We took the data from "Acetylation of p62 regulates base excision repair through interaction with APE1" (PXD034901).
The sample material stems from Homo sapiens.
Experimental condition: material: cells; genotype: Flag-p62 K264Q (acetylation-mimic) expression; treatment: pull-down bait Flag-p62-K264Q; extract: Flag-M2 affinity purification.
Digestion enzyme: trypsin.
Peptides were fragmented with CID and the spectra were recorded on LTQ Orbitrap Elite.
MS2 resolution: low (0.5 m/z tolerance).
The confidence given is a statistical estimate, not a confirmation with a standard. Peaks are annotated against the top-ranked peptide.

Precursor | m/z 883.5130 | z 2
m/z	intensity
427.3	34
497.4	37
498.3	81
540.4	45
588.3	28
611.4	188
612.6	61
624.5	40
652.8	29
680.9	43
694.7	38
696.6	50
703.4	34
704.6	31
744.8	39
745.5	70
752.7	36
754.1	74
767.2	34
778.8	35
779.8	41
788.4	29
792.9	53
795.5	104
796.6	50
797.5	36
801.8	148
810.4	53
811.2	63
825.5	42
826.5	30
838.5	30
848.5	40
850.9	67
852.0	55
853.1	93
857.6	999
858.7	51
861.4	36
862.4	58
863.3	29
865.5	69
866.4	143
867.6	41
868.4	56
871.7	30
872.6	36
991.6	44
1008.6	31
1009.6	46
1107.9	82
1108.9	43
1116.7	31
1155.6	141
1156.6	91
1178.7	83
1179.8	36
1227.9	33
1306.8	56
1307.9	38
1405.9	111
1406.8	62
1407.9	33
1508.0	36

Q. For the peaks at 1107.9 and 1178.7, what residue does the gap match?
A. Between the peaks lies a gap of 70.8, matching alanine (A), for which the residue mass is 71.0.

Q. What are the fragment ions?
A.
ion	m/z
y5	588.3
y11	1155.6
b6	540.4
b7 +A	611.4
b11	1008.6
b12 +V	1107.9
b13 +A	1178.7
b14 +Q	1306.8
b15 +V	1405.9
b11-NH3	991.6
b7 M+1	612.6
b12 M+1	1108.9
y11 M+1	1156.6
b13 M+1	1179.8
b14 M+1	1307.9
b15 M+1	1406.8

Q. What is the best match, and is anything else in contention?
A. LKAGVAAPATQVAQVTLQ
Probability: 99%